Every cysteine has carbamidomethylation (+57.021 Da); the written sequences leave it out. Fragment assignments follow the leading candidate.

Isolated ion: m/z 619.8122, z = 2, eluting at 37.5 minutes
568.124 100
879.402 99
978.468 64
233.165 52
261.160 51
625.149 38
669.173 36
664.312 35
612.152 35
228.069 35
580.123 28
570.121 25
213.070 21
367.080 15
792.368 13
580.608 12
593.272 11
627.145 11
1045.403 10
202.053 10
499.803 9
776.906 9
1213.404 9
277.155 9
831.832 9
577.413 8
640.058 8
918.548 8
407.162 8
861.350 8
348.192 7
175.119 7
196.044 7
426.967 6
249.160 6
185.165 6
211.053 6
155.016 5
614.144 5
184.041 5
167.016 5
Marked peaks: 175.119 (y1), 593.272 (y5), 664.312 (y6), 792.368 (y7), 879.402 (y8), 978.468 (y9), 261.160 (b2), 233.165 (a2)
Best hit: FLVSQAMSEAR, probability 0.99
Mods: none
Molecular formula: C53H87N15O17S
Calculated monoisotopic mass: 1237.6125 Da
Matched intensity: 39%
Backbone bonds with an ion: 6 of 10
Neutral mass: 1237.610 Da
Order not shown by the fragments: F1-L2, M7-A10

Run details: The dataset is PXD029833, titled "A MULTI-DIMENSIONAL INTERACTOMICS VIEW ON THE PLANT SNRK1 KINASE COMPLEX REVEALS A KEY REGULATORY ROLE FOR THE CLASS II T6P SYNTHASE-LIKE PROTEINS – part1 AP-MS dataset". Sampled organism(s): Arabidopsis thaliana. The peptides come from proteins digested with trypsin.